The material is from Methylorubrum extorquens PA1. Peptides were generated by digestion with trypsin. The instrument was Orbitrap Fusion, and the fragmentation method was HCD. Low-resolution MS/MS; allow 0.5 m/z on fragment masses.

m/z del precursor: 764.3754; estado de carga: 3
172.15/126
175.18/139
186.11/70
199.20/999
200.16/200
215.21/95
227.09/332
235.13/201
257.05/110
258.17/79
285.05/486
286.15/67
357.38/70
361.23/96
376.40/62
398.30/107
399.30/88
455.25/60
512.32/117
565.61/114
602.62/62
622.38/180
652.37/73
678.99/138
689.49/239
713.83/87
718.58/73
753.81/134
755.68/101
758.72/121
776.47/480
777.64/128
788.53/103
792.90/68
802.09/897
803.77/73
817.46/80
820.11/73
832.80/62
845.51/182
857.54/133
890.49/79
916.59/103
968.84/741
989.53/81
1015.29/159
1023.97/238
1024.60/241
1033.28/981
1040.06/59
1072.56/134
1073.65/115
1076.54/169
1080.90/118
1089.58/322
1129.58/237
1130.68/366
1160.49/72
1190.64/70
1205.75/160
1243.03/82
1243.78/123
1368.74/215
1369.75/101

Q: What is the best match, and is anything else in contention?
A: ILEGFEPHYESNVSSQLWR
Match probability: 99%
Alternatives: none

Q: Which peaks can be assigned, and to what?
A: y1 = 175.18, a2 = 199.20, b2 = 227.09, y2 = 361.23, y4 = 602.62, y5 or b6 = 689.49, y12^2+ = 753.81, y6 = 776.47, y6 M+1 = 777.64, y13^2+ or b14^2+ = 802.09, b15^2+ = 845.51, y7-H2O or y14-H2O^2+ = 857.54, y16^2+ = 968.84, y8 = 989.53, y17^2+ = 1033.28, y9 = 1076.54, y18^2+ = 1089.58, y10 = 1205.75, y11 = 1368.74, y11 M+1 = 1369.75

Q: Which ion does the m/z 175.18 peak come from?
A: Peak at m/z 175.18, assigned y1: the last residue (R), charge 1+.